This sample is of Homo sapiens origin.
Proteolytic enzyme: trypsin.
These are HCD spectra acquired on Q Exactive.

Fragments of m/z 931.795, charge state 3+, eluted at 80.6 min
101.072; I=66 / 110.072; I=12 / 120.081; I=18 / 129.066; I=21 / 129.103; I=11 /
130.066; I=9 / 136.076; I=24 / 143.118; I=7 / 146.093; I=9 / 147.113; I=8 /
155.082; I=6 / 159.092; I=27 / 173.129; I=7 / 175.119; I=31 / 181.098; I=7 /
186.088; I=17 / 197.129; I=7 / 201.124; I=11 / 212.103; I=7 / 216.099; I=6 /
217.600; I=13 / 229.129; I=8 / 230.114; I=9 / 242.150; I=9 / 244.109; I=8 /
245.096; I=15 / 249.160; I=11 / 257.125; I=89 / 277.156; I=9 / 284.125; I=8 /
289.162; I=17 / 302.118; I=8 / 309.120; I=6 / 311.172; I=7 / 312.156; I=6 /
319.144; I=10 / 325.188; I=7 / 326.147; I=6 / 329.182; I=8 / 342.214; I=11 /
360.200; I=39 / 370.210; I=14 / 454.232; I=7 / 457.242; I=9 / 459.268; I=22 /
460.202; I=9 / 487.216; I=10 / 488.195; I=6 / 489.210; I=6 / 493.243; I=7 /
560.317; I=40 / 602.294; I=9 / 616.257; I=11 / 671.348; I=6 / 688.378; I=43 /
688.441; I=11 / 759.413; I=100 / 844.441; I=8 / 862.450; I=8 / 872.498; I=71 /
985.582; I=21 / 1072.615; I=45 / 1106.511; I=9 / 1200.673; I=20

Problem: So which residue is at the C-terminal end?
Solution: R = arginine.

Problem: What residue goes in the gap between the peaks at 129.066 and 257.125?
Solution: The residue mass of glutamine (Q) is 128.059, which matches the gap of 128.059.

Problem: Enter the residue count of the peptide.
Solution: 24 residues.

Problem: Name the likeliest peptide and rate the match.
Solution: AGQLSYK(+114.04)EDPM(+15.99)GWQSLLAQTVANR [99%]

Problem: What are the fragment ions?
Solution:
m/z 175.119: y1
m/z 289.162: y2
m/z 360.200: y3
m/z 459.268: y4
m/z 560.317: y5
m/z 688.378: y6
m/z 759.413: y7
m/z 872.498: y8
m/z 985.582: y9
m/z 1072.615: y10
m/z 1200.673: y11
m/z 844.441: y15++
m/z 129.066: b2
m/z 257.125: b3
m/z 370.210: b4
m/z 457.242: b5
m/z 862.450: b7
m/z 1106.511: b9
m/z 602.294: b10++
m/z 671.348: y6-NH3
m/z 101.072: a2
m/z 229.129: a3
m/z 342.214: a4
m/z 173.129: int(LS-CO)
m/z 186.088: int(GQ)
m/z 201.124: int(LS)
m/z 212.103: int(QT-H2O)
m/z 216.099: int(QS)
m/z 230.114: int(QT)
m/z 242.150: int(QL)
m/z 244.109: int(GW)
m/z 245.096: int(PM(+15.99))
m/z 302.118: int(PM(+15.99)G)
m/z 311.172: int(QLS-H2O)
m/z 329.182: int(QLS)
m/z 487.216: int(K(+114.04)ED)
m/z 488.195: int(PM(+15.99)GW)
m/z 493.243: int(SYK(+114.04))
m/z 616.257: int(PM(+15.99)GWQ)
m/z 136.076: Y immonium
m/z 159.092: W immonium

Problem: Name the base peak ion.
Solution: The ion observed at m/z 759.413 is y7. It represents the last 7 residues (AQTVANR), charge 1+.